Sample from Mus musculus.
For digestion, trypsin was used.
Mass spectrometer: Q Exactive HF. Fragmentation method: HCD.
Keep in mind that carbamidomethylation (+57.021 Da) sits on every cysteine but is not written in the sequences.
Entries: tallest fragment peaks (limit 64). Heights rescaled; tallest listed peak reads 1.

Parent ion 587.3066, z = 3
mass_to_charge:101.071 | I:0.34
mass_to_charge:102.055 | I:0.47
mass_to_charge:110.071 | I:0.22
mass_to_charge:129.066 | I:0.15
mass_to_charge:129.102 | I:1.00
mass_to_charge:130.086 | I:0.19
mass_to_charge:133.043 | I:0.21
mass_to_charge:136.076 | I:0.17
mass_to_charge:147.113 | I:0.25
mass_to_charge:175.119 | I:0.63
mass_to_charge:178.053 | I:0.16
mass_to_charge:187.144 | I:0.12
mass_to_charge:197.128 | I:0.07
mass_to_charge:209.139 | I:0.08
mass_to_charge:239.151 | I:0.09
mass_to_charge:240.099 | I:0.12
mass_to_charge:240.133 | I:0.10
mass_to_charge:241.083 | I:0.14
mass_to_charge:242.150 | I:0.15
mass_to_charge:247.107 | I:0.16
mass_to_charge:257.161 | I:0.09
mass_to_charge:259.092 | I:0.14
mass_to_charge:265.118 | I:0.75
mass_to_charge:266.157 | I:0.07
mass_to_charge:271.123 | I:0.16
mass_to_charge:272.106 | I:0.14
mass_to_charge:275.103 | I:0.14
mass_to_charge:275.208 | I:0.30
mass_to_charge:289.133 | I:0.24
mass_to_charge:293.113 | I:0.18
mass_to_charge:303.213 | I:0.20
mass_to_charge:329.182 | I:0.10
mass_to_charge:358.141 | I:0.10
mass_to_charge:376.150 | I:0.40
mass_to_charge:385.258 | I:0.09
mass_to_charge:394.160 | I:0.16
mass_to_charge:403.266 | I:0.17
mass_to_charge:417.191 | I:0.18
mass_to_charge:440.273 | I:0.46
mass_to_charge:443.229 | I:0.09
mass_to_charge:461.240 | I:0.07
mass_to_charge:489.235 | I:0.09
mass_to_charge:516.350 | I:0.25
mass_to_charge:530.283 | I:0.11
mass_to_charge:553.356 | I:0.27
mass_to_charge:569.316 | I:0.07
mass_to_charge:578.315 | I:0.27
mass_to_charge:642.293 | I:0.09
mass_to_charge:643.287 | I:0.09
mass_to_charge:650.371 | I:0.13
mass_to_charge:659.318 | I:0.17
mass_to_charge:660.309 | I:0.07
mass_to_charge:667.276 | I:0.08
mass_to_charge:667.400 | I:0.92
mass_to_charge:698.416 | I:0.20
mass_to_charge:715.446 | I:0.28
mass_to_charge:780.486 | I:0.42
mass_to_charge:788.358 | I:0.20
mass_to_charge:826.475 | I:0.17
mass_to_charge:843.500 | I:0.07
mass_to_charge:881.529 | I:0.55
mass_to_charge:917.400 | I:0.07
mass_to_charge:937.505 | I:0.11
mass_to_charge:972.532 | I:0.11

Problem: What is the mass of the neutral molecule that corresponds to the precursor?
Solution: With 1.00728 as the proton mass, (m/z − 1.00728) × 3 = 1758.898 Da.

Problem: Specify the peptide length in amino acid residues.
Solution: Residues: 14.

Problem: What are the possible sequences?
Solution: CKQLEEEQQALQKK
Match confidence: very strong, 99%
Other possibilities: none close

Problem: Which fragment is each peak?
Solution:
- 101.071: imm(Q)
- 102.055: imm(E)
- 129.102: y1-H2O+
- 130.086: y1-NH3+
- 133.043: a1+
- 147.113: y1+
- 271.123: b2-H2O+
- 272.106: b2-NH3+
- 275.208: y2+
- 289.133: b2+
- 385.258: y3-H2O+
- 403.266: y3+
- 417.191: b3+
- 516.350: y4+
- 530.283: b4+
- 642.293: b5-NH3+
- 659.318: b5+
- 698.416: y6-NH3+
- 715.446: y6+
- 788.358: b6+
- 826.475: y7-NH3+
- 843.500: y7+
- 917.400: b7+
- 972.532: y8+

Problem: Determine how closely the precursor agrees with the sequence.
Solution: We calculate m/z 587.3051, so the error is +2.6 ppm.

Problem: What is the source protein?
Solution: Tropomyosin beta chain (Tpm2, P58774), residues 36 to 49.

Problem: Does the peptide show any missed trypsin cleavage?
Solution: 2 (after K2 and K13).